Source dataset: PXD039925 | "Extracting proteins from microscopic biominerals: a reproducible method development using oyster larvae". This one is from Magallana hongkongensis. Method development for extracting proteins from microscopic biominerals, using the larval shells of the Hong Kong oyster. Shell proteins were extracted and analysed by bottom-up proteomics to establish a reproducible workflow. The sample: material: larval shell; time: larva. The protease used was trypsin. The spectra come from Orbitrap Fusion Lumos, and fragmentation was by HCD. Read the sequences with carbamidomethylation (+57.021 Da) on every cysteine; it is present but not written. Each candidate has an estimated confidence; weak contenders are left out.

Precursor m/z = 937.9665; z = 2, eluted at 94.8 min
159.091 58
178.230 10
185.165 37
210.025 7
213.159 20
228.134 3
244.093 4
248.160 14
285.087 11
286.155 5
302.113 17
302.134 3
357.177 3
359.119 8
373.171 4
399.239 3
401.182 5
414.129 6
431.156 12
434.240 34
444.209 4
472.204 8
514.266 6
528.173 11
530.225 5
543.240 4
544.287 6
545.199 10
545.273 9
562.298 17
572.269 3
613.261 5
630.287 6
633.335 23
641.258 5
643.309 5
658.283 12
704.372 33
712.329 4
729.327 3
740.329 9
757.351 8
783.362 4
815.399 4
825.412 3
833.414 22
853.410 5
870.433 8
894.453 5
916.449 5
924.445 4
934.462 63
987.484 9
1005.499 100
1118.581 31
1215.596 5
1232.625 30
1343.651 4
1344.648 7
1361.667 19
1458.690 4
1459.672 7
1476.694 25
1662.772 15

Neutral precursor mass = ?
Evaluating 2 × (m/z − 1.00728) gives 1873.918 Da.

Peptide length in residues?
Residue count: 16.

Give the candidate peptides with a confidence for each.
LVWDENLATEAAQWTK
Posterior probability: 99%
Competing matches: none

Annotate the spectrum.
159.091: imm(W) | 185.165: a2 | 213.159: b2 | 228.134: internal NL | 244.093: internal EN | 248.160: y2 | 286.155: internal VW | 302.113: internal WD | 302.134: internal ATE | 357.177: internal ENL | 359.119: internal DEN | 373.171: internal ATEA | 399.239: b3 | 401.182: internal VWD | 431.156: internal WDE | 434.240: y3 | 472.204: internal DENL | 514.266: b4 | 530.225: internal VWDE | 544.287: y4-H2O | 545.199: internal WDEN | 545.273: y4-NH3 | 562.298: y4 | 633.335: y5 | 643.309: b5 | 704.372: y6 | 740.329: b6-NH3 | 757.351: b6 | 815.399: y7-H2O | 833.414: y7 | 853.410: b7-NH3 | 870.433: b7 | 916.449: y8-H2O | 924.445: b8-NH3 | 934.462: y8 | 987.484: y9-H2O | 1005.499: y9 | 1118.581: y10 | 1215.596: y11-NH3 | 1232.625: y11 | 1343.651: y12-H2O | 1344.648: y12-NH3 | 1361.667: y12 | 1458.690: y13-H2O | 1459.672: y13-NH3 | 1476.694: y13 | 1662.772: y14

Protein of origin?
ShKT domain-containing protein (A0A8W8IAQ7, Magallana gigas), residues 52 to 67.